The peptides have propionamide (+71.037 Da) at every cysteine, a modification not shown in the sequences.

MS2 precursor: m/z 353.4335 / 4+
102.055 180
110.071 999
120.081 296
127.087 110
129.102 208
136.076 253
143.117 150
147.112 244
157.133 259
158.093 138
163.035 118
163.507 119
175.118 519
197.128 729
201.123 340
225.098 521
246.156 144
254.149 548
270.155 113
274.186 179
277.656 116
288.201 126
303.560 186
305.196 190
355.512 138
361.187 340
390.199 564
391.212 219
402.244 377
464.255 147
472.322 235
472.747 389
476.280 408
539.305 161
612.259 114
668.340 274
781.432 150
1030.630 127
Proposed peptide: ELSHYLEHQVR
How sure: confident
Modified residues: none | Formula: C62H95N19O19 | Monoisotopic mass: 1409.7052 Da | Precursor mass error: -0.2 ppm | Source protein: Phospholipase ABHD3 (ABHD3, Q0VC00) | Residues: 14-24 | Taxon: Bos taurus | Measured neutral mass: 1409.705 Da | Order not shown by the fragments: E1-L2
Marked peaks:
| m/z | ion |
|---|---|
| 110.071 | H immonium |
| 390.199 | y9^3+ |
| 225.098 | int(SH) |
| 175.118 | y1 |
| 472.747 | y7^2+ |
| 402.244 | y3 |
| 201.123 | int(LS) |
| 361.187 | y8^3+ |
| 668.340 | y5 |
| 136.076 | Y immonium |
| 391.212 | y6^2+ |
| 102.055 | a1 |
| 274.186 | y2 |
| 539.305 | y4 |
| 781.432 | y6 |
| 158.093 | y1-NH3 |
| 270.155 | y4^2+ |

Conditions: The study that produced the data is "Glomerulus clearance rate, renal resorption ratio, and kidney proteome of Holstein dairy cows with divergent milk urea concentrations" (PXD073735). Source species: Bos taurus. The sample: strain: German Holstein; material: kidney cortex and medulla; medium: total mixed ration, 15% crude protein. Protease: trypsin. The instrument used was Q Exactive HF.